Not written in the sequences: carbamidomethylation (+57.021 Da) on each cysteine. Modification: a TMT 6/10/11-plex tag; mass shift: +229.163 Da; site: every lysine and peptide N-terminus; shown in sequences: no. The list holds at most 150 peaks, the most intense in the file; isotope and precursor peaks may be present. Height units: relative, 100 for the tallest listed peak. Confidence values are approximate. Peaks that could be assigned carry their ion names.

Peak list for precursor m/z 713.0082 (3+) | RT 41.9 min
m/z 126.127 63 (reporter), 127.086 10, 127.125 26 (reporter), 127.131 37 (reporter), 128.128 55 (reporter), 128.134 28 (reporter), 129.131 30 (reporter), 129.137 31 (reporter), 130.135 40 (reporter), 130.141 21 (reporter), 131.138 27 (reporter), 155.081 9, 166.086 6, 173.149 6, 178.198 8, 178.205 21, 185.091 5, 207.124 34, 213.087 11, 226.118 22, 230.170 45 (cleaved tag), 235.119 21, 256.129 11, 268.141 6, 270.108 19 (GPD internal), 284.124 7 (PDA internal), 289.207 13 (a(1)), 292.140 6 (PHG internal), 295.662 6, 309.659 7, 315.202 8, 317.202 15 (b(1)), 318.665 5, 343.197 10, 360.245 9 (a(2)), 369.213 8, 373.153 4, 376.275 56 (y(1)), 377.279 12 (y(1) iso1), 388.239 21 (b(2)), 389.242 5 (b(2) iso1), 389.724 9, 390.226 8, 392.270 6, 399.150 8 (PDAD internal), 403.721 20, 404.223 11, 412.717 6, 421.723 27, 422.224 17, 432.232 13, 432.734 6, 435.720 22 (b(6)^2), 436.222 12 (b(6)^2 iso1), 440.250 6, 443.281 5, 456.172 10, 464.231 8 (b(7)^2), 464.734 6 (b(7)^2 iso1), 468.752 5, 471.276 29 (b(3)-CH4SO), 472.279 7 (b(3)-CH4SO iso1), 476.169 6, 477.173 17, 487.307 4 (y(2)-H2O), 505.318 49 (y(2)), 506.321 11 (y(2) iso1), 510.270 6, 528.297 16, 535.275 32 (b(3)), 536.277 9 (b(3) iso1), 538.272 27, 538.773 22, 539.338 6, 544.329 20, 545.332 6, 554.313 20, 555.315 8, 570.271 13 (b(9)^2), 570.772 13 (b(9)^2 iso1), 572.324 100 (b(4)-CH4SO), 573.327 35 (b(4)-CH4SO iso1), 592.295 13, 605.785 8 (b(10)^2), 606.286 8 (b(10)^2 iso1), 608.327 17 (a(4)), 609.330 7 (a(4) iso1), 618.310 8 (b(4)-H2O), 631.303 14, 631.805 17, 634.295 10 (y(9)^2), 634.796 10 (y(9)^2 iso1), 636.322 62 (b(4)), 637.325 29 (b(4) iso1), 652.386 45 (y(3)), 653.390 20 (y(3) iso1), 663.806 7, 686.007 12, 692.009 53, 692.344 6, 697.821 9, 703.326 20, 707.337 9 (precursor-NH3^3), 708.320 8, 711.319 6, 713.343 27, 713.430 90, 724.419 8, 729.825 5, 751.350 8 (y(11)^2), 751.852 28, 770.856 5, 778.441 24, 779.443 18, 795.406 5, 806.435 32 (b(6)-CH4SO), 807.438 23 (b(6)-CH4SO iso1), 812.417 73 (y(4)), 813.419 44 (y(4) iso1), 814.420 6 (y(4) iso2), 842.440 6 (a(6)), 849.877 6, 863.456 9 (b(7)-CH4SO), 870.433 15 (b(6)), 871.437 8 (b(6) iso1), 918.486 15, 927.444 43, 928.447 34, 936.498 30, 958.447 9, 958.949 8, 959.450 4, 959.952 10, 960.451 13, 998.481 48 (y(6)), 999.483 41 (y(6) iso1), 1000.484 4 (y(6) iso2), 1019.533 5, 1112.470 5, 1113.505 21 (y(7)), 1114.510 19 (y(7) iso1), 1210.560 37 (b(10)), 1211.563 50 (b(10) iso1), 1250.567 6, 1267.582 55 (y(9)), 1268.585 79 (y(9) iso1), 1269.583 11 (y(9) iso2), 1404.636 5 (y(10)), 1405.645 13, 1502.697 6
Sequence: SAM(ox)TPHGPDADCFEK (99%)
Molecular formula: C85[13C]8H143N21[15N]2O30S2
Calculated monoisotopic mass: 2136.0022 Da
Explained intensity: 61%
Source protein: Homogentisate 1,2-dioxygenase (Hgd, O09173)
Cleavage: one end was not made by the enzyme
Order not fixed by the main ion series: none

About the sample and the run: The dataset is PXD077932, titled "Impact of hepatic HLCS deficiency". The material is from Mus musculus. The sample: run type: fraction series; material: liver; genotype: Hlcs floxed; time: 24 h fasted; tmt mix: eGFP-injected control and iCre-injected Hlcs liver knockout; fraction: 20. The digestion used trypsin. MS2 spectra: HCD, acquired on Orbitrap Fusion Lumos.